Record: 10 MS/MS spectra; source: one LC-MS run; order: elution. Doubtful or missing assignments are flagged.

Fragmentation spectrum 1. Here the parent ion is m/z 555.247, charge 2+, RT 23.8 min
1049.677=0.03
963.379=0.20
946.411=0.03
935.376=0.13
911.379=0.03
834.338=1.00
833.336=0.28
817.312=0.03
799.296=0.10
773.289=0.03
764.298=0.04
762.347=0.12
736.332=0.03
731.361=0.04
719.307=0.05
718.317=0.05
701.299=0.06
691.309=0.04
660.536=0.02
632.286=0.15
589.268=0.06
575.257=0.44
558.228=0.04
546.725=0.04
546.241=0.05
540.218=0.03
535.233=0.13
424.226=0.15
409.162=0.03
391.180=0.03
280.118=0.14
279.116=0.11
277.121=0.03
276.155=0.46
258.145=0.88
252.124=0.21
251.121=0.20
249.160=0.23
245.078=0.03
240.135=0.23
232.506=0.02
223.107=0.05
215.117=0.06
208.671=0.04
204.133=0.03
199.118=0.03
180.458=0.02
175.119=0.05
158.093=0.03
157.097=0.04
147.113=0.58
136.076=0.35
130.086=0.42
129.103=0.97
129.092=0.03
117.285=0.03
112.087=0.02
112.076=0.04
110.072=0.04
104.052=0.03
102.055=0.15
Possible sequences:
1. [Acetyl]-RFNDGSDEK: 0.90
Explained peaks:
1049.677=0.03 [none]
963.379=0.20 [b8]
946.411=0.03 [none]
935.376=0.13 [none]
911.379=0.03 [y8]
834.338=1.00 [b7]
833.336=0.28 [none]
817.312=0.03 [b7-NH3]
799.296=0.10 [none]
773.289=0.03 [none]
764.298=0.04 [y7]
762.347=0.12 [none]
736.332=0.03 [none]
731.361=0.04 [none]
719.307=0.05 [b6]
718.317=0.05 [none]
701.299=0.06 [b6-H2O]
691.309=0.04 [none]
660.536=0.02 [none]
632.286=0.15 [b5]
589.268=0.06 [none]
575.257=0.44 [b4]
558.228=0.04 [b4-NH3]
546.725=0.04 [p-NH3(2+)]
546.241=0.05 [p-H2O(2+)]
540.218=0.03 [none]
535.233=0.13 [y5]
424.226=0.15 [none]
409.162=0.03 [b7-NH3(2+)]
391.180=0.03 [y3]
280.118=0.14 [none]
279.116=0.11 [none]
277.121=0.03 [none]
276.155=0.46 [y2]
258.145=0.88 [y2-H2O]
252.124=0.21 [none]
251.121=0.20 [none]
249.160=0.23 [none]
245.078=0.03 [int DE]
240.135=0.23 [none]
232.506=0.02 [none]
223.107=0.05 [none]
215.117=0.06 [none]
208.671=0.04 [none]
204.133=0.03 [none]
199.118=0.03 [b1]
180.458=0.02 [none]
175.119=0.05 [none]
158.093=0.03 [none]
157.097=0.04 [none]
147.113=0.58 [y1]
136.076=0.35 [none]
130.086=0.42 [y1-NH3]
129.103=0.97 [y1-H2O]
129.092=0.03 [none]
117.285=0.03 [none]
112.087=0.02 [Imm-R-NH3]
112.076=0.04 [none]
110.072=0.04 [none]
104.052=0.03 [none]
102.055=0.15 [Imm-E]

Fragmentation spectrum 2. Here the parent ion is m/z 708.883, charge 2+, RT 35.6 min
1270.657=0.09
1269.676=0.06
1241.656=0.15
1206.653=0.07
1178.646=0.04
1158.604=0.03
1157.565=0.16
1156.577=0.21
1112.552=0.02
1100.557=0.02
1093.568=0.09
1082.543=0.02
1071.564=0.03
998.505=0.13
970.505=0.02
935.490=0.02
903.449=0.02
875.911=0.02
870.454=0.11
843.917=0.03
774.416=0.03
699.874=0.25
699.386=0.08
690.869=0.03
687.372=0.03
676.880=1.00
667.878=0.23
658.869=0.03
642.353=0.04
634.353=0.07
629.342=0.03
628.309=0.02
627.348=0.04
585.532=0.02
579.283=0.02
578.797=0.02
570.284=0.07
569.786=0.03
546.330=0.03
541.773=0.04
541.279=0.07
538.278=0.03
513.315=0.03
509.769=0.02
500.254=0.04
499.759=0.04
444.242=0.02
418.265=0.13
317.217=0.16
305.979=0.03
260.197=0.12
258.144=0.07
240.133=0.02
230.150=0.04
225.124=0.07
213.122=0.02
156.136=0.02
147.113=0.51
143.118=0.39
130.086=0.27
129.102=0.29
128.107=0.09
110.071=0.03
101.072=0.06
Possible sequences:
1. [Acetyl]-ISVREPM[Oxidation]QTGIK: 0.85
Explained peaks:
1270.657=0.09 [b11]
1269.676=0.06 [none]
1241.656=0.15 [none]
1206.653=0.07 [b11-CH4SO]
1178.646=0.04 [none]
1158.604=0.03 [none]
1157.565=0.16 [b10]
1156.577=0.21 [none]
1112.552=0.02 [none]
1100.557=0.02 [b9]
1093.568=0.09 [b10-CH4SO]
1082.543=0.02 [b9-H2O]
1071.564=0.03 [none]
998.505=0.13 [none]
970.505=0.02 [none]
935.490=0.02 [none]
903.449=0.02 [none]
875.911=0.02 [none]
870.454=0.11 [none]
843.917=0.03 [none]
774.416=0.03 [none]
699.874=0.25 [p-H2O(2+)]
699.386=0.08 [none]
690.869=0.03 [none]
687.372=0.03 [none]
676.880=1.00 [p-CH4SO(2+)]
667.878=0.23 [none]
658.869=0.03 [none]
642.353=0.04 [none]
634.353=0.07 [none]
629.342=0.03 [none]
628.309=0.02 [none]
627.348=0.04 [b5]
585.532=0.02 [none]
579.283=0.02 [b10(2+)]
578.797=0.02 [none]
570.284=0.07 [b10-H2O(2+)]
569.786=0.03 [none]
546.330=0.03 [y5]
541.773=0.04 [b9-H2O(2+)]
541.279=0.07 [none]
538.278=0.03 [y9(2+)]
513.315=0.03 [none]
509.769=0.02 [none]
500.254=0.04 [b8(2+)]
499.759=0.04 [none]
444.242=0.02 [none]
418.265=0.13 [y4]
317.217=0.16 [y3]
305.979=0.03 [none]
260.197=0.12 [y2]
258.144=0.07 [none]
240.133=0.02 [none]
230.150=0.04 [none]
225.124=0.07 [b2-H2O]
213.122=0.02 [none]
156.136=0.02 [none]
147.113=0.51 [y1]
143.118=0.39 [none]
130.086=0.27 [y1-NH3]
129.102=0.29 [y1-H2O]
128.107=0.09 [a1]
110.071=0.03 [none]
101.072=0.06 [Imm-Q]

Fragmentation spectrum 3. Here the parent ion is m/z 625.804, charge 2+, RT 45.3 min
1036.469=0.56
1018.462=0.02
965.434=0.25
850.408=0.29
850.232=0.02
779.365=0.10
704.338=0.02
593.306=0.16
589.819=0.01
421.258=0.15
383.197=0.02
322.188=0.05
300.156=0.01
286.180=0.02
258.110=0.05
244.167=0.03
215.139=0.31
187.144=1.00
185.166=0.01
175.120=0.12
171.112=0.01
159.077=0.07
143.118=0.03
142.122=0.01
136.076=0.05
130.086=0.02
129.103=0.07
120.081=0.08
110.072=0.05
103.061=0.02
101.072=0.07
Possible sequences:
1. TLADAE[Carbamidomethyl]GDVFR: 0.70
Explained peaks:
1036.469=0.56 [y9]
1018.462=0.02 [y9-H2O]
965.434=0.25 [y8]
850.408=0.29 [y7]
850.232=0.02 [none]
779.365=0.10 [y6]
704.338=0.02 [none]
593.306=0.16 [y5]
589.819=0.01 [none]
421.258=0.15 [y3]
383.197=0.02 [b4-H2O]
322.188=0.05 [y2]
300.156=0.01 [int LAD]
286.180=0.02 [b3]
258.110=0.05 [int AE[Carbamidomethyl]]
244.167=0.03 [none]
215.139=0.31 [b2]
187.144=1.00 [a2]
185.166=0.01 [none]
175.120=0.12 [y1]
171.112=0.01 [none]
159.077=0.07 [none]
143.118=0.03 [none]
142.122=0.01 [none]
136.076=0.05 [none]
130.086=0.02 [none]
129.103=0.07 [none]
120.081=0.08 [Imm-F]
110.072=0.05 [none]
103.061=0.02 [none]
101.072=0.07 [none]

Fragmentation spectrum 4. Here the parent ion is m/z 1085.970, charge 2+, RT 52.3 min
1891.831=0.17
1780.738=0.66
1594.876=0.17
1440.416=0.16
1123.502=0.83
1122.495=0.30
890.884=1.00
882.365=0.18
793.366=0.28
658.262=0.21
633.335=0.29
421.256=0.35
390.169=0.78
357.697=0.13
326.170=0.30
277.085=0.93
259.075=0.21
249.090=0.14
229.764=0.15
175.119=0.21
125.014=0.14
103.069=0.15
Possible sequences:
1. M[Oxidation]ELPGGTGC[Carbamidomethyl]Q[Deamidated]PTMC[Carbamidomethyl]PDVFR as its M+1 isotope: 0.80
2. M[Oxidation]ELPGGTGC[Carbamidomethyl]QPTMC[Carbamidomethyl]PDVFR as its M+2 isotope: 0.10
The 1 Da shift has two readings: isotope or deamidation.
Explained peaks under the best match:
1891.831=0.17 [none]
1780.738=0.66 [y16]
1594.876=0.17 [none]
1440.416=0.16 [none]
1123.502=0.83 [y9 M+1]
1122.495=0.30 [y9]
890.884=1.00 [y16(2+)]
882.365=0.18 [y16-NH3(2+)]
793.366=0.28 [y6]
658.262=0.21 [none]
633.335=0.29 [y5]
421.256=0.35 [y3]
390.169=0.78 [b3]
357.697=0.13 [none]
326.170=0.30 [b3-CH4SO]
277.085=0.93 [b2]
259.075=0.21 [b2-H2O]
249.090=0.14 [a2]
229.764=0.15 [none]
175.119=0.21 [y1]
125.014=0.14 [none]
103.069=0.15 [none]

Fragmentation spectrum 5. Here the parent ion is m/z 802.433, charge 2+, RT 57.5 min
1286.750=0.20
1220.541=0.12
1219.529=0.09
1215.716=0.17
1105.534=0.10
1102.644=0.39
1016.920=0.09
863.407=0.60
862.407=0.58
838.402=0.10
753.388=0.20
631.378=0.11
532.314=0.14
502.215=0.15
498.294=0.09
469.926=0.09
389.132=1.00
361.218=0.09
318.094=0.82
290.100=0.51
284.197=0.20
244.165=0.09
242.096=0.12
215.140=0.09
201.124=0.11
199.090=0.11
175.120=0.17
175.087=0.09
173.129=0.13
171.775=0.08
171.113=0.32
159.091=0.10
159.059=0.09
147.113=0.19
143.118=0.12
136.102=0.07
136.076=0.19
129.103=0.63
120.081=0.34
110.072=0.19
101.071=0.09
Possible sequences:
1. [Delta:H(2)C(2)]-C[Carbamidomethyl]MALSTAVLVGEAKK: 0.35
Explained peaks:
1286.750=0.20 [y13]
1220.541=0.12 [none]
1219.529=0.09 [none]
1215.716=0.17 [y12]
1105.534=0.10 [none]
1102.644=0.39 [y11]
1016.920=0.09 [none]
863.407=0.60 [none]
862.407=0.58 [none]
838.402=0.10 [none]
753.388=0.20 [none]
631.378=0.11 [y6]
532.314=0.14 [y5]
502.215=0.15 [b4]
498.294=0.09 [none]
469.926=0.09 [none]
389.132=1.00 [b3]
361.218=0.09 [none]
318.094=0.82 [b2]
290.100=0.51 [a2]
284.197=0.20 [int AVL]
244.165=0.09 [none]
242.096=0.12 [none]
215.140=0.09 [none]
201.124=0.11 [int LS]
199.090=0.11 [none]
175.120=0.17 [none]
175.087=0.09 [none]
173.129=0.13 [int LS-CO]
171.775=0.08 [none]
171.113=0.32 [int AV]
159.091=0.10 [none]
159.059=0.09 [a1]
147.113=0.19 [y1]
143.118=0.12 [int AV-CO]
136.102=0.07 [none]
136.076=0.19 [none]
129.103=0.63 [y1-H2O]
120.081=0.34 [none]
110.072=0.19 [none]
101.071=0.09 [none]

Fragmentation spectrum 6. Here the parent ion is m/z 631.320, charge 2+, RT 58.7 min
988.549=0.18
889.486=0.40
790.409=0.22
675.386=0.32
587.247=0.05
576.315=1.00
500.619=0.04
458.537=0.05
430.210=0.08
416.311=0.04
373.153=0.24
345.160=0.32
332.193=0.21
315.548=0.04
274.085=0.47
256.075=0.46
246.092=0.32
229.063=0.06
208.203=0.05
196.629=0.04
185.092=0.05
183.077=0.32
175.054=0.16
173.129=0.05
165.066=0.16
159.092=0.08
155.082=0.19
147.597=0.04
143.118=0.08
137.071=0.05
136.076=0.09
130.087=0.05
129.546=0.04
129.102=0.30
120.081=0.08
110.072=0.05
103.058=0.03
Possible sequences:
1. [Acetyl]-C[Carbamidomethyl]AVVDVPFGGAK: 0.85
Explained peaks:
988.549=0.18 [y10]
889.486=0.40 [y9]
790.409=0.22 [y8]
675.386=0.32 [y7]
587.247=0.05 [b5]
576.315=1.00 [y6]
500.619=0.04 [none]
458.537=0.05 [none]
430.210=0.08 [int PFGGA]
416.311=0.04 [none]
373.153=0.24 [b3]
345.160=0.32 [a3]
332.193=0.21 [y4]
315.548=0.04 [none]
274.085=0.47 [b2]
256.075=0.46 [b2-H2O]
246.092=0.32 [a2]
229.063=0.06 [none]
208.203=0.05 [none]
196.629=0.04 [none]
185.092=0.05 [none]
183.077=0.32 [none]
175.054=0.16 [a1]
173.129=0.05 [none]
165.066=0.16 [none]
159.092=0.08 [none]
155.082=0.19 [none]
147.597=0.04 [none]
143.118=0.08 [none]
137.071=0.05 [none]
136.076=0.09 [none]
130.087=0.05 [y1-NH3]
129.546=0.04 [none]
129.102=0.30 [y1-H2O]
120.081=0.08 [Imm-F]
110.072=0.05 [none]
103.058=0.03 [none]

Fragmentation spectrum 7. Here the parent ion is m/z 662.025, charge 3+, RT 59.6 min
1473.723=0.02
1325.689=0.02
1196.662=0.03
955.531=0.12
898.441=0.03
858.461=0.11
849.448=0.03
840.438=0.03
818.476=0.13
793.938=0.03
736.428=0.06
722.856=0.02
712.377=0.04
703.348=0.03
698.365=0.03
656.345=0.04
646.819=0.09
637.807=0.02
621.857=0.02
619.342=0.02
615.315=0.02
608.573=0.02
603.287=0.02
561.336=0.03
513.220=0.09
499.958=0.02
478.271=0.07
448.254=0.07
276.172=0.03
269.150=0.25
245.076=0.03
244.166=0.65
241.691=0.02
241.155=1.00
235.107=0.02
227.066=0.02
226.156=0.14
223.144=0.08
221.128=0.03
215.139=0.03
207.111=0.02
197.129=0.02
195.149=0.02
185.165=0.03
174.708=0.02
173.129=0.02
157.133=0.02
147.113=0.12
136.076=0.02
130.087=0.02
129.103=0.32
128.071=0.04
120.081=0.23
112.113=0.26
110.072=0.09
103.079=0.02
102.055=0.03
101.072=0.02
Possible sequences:
1. [Delta:H(2)C(2)]-ELEDFKLQHGSILGFPK: 0.90
Explained peaks:
1473.723=0.02 [none]
1325.689=0.02 [none]
1196.662=0.03 [y11]
955.531=0.12 [y9]
898.441=0.03 [none]
858.461=0.11 [y15(2+)]
849.448=0.03 [y15-H2O(2+)]
840.438=0.03 [none]
818.476=0.13 [y8]
793.938=0.03 [y14(2+)]
736.428=0.06 [y13(2+)]
722.856=0.02 [none]
712.377=0.04 [none]
703.348=0.03 [b12-H2O(2+)]
698.365=0.03 [none]
656.345=0.04 [p-NH3(3+)]
646.819=0.09 [b11-H2O(2+)]
637.807=0.02 [none]
621.857=0.02 [none]
619.342=0.02 [none]
615.315=0.02 [none]
608.573=0.02 [none]
603.287=0.02 [none]
561.336=0.03 [y5]
513.220=0.09 [b4]
499.958=0.02 [none]
478.271=0.07 [y9(2+)]
448.254=0.07 [y4]
276.172=0.03 [int FK]
269.150=0.25 [b2]
245.076=0.03 [int ED]
244.166=0.65 [y2]
241.691=0.02 [none]
241.155=1.00 [a2]
235.107=0.02 [none]
227.066=0.02 [int ED-H2O]
226.156=0.14 [y2-H2O]
223.144=0.08 [none]
221.128=0.03 [none]
215.139=0.03 [none]
207.111=0.02 [none]
197.129=0.02 [none]
195.149=0.02 [none]
185.165=0.03 [none]
174.708=0.02 [none]
173.129=0.02 [none]
157.133=0.02 [none]
147.113=0.12 [y1]
136.076=0.02 [none]
130.087=0.02 [y1-NH3]
129.103=0.32 [y1-H2O]
128.071=0.04 [a1]
120.081=0.23 [Imm-F]
112.113=0.26 [none]
110.072=0.09 [Imm-H]
103.079=0.02 [none]
102.055=0.03 [Imm-E]
101.072=0.02 [Imm-Q]

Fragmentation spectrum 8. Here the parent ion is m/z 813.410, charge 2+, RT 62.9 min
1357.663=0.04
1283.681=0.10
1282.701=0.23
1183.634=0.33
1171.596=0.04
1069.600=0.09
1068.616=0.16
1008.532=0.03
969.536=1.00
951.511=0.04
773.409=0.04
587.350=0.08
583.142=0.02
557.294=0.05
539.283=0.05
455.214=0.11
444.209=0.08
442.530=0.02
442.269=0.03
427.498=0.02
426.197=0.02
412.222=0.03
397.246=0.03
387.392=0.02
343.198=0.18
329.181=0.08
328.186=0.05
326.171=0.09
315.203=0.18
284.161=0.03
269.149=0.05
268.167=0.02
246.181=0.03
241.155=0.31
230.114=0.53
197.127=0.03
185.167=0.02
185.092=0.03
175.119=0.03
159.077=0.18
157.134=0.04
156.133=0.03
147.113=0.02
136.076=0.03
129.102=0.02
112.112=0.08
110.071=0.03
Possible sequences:
1. [Delta:H(2)C(2)]-ELGEYGLQAYTEVK: 0.75
Explained peaks:
1357.663=0.04 [y12]
1283.681=0.10 [none]
1282.701=0.23 [none]
1183.634=0.33 [none]
1171.596=0.04 [y10]
1069.600=0.09 [none]
1068.616=0.16 [none]
1008.532=0.03 [y9]
969.536=1.00 [none]
951.511=0.04 [y8]
773.409=0.04 [none]
587.350=0.08 [none]
583.142=0.02 [none]
557.294=0.05 [none]
539.283=0.05 [none]
455.214=0.11 [b4]
444.209=0.08 [none]
442.530=0.02 [none]
442.269=0.03 [none]
427.498=0.02 [none]
426.197=0.02 [none]
412.222=0.03 [none]
397.246=0.03 [none]
387.392=0.02 [none]
343.198=0.18 [none]
329.181=0.08 [none]
328.186=0.05 [none]
326.171=0.09 [b3]
315.203=0.18 [none]
284.161=0.03 [none]
269.149=0.05 [b2]
268.167=0.02 [none]
246.181=0.03 [y2]
241.155=0.31 [a2]
230.114=0.53 [none]
197.127=0.03 [none]
185.167=0.02 [none]
185.092=0.03 [none]
175.119=0.03 [none]
159.077=0.18 [none]
157.134=0.04 [none]
156.133=0.03 [none]
147.113=0.02 [y1]
136.076=0.03 [Imm-Y]
129.102=0.02 [y1-H2O]
112.112=0.08 [none]
110.071=0.03 [none]

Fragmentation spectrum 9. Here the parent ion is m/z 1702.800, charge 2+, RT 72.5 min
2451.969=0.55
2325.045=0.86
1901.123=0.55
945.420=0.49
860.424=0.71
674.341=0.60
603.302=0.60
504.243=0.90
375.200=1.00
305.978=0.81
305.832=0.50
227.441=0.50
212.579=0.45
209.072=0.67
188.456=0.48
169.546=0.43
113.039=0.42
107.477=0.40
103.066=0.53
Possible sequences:
1. VNYGQSTDINAFVGAVSLSC[Carbamidomethyl]SDSGLWAVEGGNK as its M+2 isotope: 0.35
2. VN[Deamidated]YGQSTDINAFVGAVSLSC[Carbamidomethyl]SDSGLWAVEGGNK as its M+1 isotope: 0.10
3. VNYGQSTDIN[Deamidated]AFVGAVSLSC[Carbamidomethyl]SDSGLWAVEGGNK as its M+1 isotope: 0.10
The 1 Da shift has two readings: isotope or deamidation.
Explained peaks under the best match:
2451.969=0.55 [none]
2325.045=0.86 [none]
1901.123=0.55 [none]
945.420=0.49 [none]
860.424=0.71 [y8]
674.341=0.60 [y7]
603.302=0.60 [y6]
504.243=0.90 [y5]
375.200=1.00 [y4]
305.978=0.81 [none]
305.832=0.50 [none]
227.441=0.50 [none]
212.579=0.45 [none]
209.072=0.67 [none]
188.456=0.48 [none]
169.546=0.43 [none]
113.039=0.42 [none]
107.477=0.40 [none]
103.066=0.53 [none]

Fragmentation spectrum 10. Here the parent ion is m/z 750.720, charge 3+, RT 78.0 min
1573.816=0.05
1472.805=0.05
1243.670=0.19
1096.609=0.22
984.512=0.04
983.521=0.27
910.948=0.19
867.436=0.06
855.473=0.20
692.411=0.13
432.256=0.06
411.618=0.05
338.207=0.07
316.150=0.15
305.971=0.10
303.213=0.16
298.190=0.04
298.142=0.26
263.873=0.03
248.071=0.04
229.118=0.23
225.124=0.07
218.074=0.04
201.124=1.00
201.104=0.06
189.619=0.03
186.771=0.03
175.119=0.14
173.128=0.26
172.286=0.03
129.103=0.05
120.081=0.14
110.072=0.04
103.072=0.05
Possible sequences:
1. DLSLSC[Carbamidomethyl]TTQFLQYFLEKR as its M+1 isotope: 0.99
Explained peaks:
1573.816=0.05 [y12]
1472.805=0.05 [y11]
1243.670=0.19 [y9]
1096.609=0.22 [y8]
984.512=0.04 [none]
983.521=0.27 [y7]
910.948=0.19 [y14(2+)]
867.436=0.06 [y13(2+)]
855.473=0.20 [y6]
692.411=0.13 [y5]
432.256=0.06 [y3]
411.618=0.05 [none]
338.207=0.07 [none]
316.150=0.15 [b3]
305.971=0.10 [none]
303.213=0.16 [y2]
298.190=0.04 [none]
298.142=0.26 [b3-H2O]
263.873=0.03 [none]
248.071=0.04 [int SC[Carbamidomethyl]]
229.118=0.23 [b2]
225.124=0.07 [none]
218.074=0.04 [none]
201.124=1.00 [a2]
201.104=0.06 [none]
189.619=0.03 [none]
186.771=0.03 [none]
175.119=0.14 [y1]
173.128=0.26 [none]
172.286=0.03 [none]
129.103=0.05 [none]
120.081=0.14 [Imm-F]
110.072=0.04 [none]
103.072=0.05 [none]

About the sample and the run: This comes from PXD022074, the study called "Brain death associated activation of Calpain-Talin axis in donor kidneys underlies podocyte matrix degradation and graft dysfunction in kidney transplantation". The origin of the sample is Homo sapiens. Sample conditions: run type: fraction series; material: kidney cortex biopsy, pooled; fraction: gel slice 13. Protease: trypsin. The instrument was Q Exactive HF.